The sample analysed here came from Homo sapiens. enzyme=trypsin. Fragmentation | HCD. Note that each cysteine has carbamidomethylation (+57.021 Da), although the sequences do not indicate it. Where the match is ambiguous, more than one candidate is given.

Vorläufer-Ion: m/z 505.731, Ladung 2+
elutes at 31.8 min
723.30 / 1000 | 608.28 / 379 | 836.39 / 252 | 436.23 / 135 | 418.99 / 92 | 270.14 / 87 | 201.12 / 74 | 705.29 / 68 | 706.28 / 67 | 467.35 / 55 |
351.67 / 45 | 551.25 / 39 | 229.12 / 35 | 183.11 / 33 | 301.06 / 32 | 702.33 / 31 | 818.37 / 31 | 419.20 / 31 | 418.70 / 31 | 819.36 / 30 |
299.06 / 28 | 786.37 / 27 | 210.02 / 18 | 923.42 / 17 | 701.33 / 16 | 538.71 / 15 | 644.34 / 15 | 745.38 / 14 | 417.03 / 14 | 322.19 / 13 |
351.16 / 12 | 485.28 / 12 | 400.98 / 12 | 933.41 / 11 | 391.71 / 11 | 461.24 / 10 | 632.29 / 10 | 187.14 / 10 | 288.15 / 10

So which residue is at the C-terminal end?
It is arginine (R).

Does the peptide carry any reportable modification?
Yes, it is modified: deamidation on N4.

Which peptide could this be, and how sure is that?
SSLN(+0.98)GDNFR
Conf.: very high, 99%

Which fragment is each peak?
322.19 -> y2 | 436.23 -> y3 | 551.25 -> y4 | 608.28 -> y5 | 723.30 -> y6 | 836.39 -> y7 | 418.70 -> y7^2 | 923.42 -> y8 | 288.15 -> b3 | 419.20 -> y3-17 | 705.29 -> y6-18 | 706.28 -> y6-17 | 818.37 -> y7-18 | 819.36 -> y7-17 | 270.14 -> b3-18 | 183.11 -> internal-SL-18 | 201.12 -> internal-SL | 229.12 -> internal-LN(+0.98)

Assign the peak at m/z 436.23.
m/z 436.23: y3, the last 3 residues (NFR), charge 1+.

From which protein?
Leucyl-cystinyl aminopeptidase (LNPEP, Q9UIQ6), residues 912 to 920.

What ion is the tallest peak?
m/z 723.30 is identified as y6, representing the last 6 residues (NGDNFR), charge 1+.

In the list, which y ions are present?
y2, y3, y4, y5, y6, y7 and y8.